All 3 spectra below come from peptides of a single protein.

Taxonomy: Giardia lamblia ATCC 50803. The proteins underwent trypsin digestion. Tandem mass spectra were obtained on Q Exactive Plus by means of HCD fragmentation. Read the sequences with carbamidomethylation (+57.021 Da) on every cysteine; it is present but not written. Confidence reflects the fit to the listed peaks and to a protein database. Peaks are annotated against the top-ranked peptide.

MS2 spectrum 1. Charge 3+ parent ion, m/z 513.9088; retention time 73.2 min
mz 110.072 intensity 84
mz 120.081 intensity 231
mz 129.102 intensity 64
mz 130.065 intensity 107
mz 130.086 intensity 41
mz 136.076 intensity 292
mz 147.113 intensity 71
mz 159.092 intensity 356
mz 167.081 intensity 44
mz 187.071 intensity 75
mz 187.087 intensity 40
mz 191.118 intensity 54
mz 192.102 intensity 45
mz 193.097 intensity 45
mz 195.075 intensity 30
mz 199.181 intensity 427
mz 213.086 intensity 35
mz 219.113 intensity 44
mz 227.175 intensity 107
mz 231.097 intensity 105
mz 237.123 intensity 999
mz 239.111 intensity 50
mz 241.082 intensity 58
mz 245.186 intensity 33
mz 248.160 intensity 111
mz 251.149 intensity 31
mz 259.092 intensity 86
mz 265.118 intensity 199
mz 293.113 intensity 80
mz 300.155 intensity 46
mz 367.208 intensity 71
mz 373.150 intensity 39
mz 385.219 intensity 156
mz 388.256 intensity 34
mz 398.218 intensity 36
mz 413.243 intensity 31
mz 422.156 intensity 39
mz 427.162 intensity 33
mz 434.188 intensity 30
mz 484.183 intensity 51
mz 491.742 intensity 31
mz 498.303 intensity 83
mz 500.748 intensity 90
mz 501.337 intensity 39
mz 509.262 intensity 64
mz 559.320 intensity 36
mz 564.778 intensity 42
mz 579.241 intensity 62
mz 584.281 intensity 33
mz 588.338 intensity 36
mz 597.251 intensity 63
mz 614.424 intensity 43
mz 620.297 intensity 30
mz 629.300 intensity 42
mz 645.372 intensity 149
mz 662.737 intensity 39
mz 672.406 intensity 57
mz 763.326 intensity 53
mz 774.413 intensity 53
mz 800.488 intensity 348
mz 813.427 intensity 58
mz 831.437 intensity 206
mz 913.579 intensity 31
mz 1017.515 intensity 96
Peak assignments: y1 +K 147.113; y2 +T 248.160; y3 +H 385.219; y4 +L 498.303; y5 +F 645.372; y6 +E 774.413; y7 +G 831.437; y8 +W 1017.515; y8^2+ 509.262; b2 +TY 265.118; y1-H2O 129.102; y1-NH3 130.086; y3-H2O 367.208; y7-H2O 813.427; y8-NH3^2+ 500.748; y9-H2O^2+ 564.778; y10-H2O^2+ 629.300; a2 237.123; int(GE) 187.071; int(EE-CO) 231.097; int(HT) 239.111; int(EE-H2O) 241.082; int(LH) 251.149; int(EE) 259.092; int(YE) 293.113; int(EWG) 373.150; int(FLH) 398.218; int(YEE) 422.156; H immonium 110.072; F immonium 120.081; Y immonium 136.076; W immonium 159.092
First choice: TYEEWGEFLHTK
Confidence in the match: 99%
Apparently also in the isolation window: LIGEIIQLK [z=2] - b2 227.175; y3 388.256; y4 501.337; y5 614.424; y7 800.488

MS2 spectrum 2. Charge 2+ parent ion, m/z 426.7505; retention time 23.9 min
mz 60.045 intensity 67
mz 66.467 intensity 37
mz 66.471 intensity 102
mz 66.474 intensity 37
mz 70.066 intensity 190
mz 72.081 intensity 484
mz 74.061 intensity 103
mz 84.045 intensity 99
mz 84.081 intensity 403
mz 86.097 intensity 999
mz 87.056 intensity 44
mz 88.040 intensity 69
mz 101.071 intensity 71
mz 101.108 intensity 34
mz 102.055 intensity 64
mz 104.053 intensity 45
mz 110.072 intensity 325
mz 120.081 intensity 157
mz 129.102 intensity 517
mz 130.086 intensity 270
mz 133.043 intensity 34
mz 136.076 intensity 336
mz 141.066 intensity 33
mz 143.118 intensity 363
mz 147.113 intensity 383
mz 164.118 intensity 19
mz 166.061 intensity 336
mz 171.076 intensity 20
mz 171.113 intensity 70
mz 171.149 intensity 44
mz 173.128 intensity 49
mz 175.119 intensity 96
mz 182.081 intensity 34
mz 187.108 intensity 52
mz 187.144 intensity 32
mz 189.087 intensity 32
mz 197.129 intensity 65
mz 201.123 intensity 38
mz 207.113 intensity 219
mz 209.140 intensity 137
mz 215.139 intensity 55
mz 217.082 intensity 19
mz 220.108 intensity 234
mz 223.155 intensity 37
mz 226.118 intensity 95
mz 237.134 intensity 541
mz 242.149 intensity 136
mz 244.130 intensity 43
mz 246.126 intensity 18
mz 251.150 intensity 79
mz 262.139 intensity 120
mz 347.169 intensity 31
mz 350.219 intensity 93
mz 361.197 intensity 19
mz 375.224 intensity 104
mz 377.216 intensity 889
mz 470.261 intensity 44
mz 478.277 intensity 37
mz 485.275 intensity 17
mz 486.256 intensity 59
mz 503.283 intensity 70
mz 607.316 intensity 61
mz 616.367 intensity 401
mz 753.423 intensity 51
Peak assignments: y1 +K 147.113; y2 +D 262.139; y3 +L 375.224; y4 +Q 503.283; y5 +L 616.367; y6 +H 753.423; y6^2+ 377.216; b2 +VH 237.134; b3 +L 350.219; b4 +Q 478.277; y1-H2O 129.102; y1-NH3 130.086; y2-H2O 244.130; y4-H2O 485.275; y4-NH3 486.256; a2 209.140; int(HL-CO) 223.155; int(LQ) 242.149; int(HL) 251.150; int(LQLD) 470.261; V immonium 72.081; Q-NH3 immonium 84.045; K-NH3 immonium 84.081; L/I immonium 86.097; D immonium 88.040; Q immonium 101.071; K immonium 101.108; H immonium 110.072
First choice: VHLQLDK
Confidence in the match: 99%

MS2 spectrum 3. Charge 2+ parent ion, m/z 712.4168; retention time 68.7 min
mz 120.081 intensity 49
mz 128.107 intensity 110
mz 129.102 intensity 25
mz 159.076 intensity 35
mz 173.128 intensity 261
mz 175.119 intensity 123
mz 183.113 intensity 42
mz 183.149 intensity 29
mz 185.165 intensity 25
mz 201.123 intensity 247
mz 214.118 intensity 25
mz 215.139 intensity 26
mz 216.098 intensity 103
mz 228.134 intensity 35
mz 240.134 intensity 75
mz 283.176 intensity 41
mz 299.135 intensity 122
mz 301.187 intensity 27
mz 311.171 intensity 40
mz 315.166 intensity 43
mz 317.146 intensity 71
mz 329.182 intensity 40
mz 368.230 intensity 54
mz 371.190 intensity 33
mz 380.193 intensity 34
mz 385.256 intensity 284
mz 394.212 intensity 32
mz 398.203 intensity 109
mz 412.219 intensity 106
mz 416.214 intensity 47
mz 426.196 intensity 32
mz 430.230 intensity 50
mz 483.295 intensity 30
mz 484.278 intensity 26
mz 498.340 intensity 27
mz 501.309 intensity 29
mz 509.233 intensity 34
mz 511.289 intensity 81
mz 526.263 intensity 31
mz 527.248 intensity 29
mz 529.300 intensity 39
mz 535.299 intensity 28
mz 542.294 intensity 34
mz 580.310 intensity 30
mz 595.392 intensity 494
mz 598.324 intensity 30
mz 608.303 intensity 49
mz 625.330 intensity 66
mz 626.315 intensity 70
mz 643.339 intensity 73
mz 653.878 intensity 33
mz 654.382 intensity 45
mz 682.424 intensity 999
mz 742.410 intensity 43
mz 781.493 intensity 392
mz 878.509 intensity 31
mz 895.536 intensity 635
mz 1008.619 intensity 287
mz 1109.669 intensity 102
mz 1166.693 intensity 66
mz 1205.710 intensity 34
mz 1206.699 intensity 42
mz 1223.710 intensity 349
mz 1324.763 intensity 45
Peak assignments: y1 +R 175.119; y3 +PI 385.256; y4 +L 498.340; y5 +P 595.392; y6 +S 682.424; y7 +V 781.493; y8 +N 895.536; y9 +L 1008.619; y10 +T 1109.669; y11 +G 1166.693; y12 +G 1223.710; y13 +T 1324.763; b2 +VT 201.123; b4 +GG 315.166; b5 +T 416.214; b6 +L 529.300; b7 +N 643.339; b8 +V 742.410; y3-NH3 368.230; y8-NH3 878.509; y12-H2O 1205.710; y13-H2O^2+ 653.878; b2-H2O 183.113; b3-H2O 240.134; b5-H2O 398.203; b6-H2O 511.289; b7-H2O 625.330; b7-NH3 626.315; a2 173.128; int(TG) 159.076; int(NV) 214.118; int(TL) 215.139; int(TGG) 216.098; int(LN) 228.134; int(TLN-H2O) 311.171; int(TGGT) 317.146; int(TLN) 329.182; y13-H2O^2+ 13C 654.382
First choice: VTGGTLNVSPLPIR
Confidence in the match: 99%

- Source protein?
  Dynamin (GL50803_0014373, E2RU04, Giardia intestinalis).

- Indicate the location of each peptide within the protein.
  TYEEWGEFLHTK (88-99), VTGGTLNVSPLPIR (120-133), VHLQLDK (314-320).

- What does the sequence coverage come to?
  Sequence coverage is 5% (33 of 732 residues).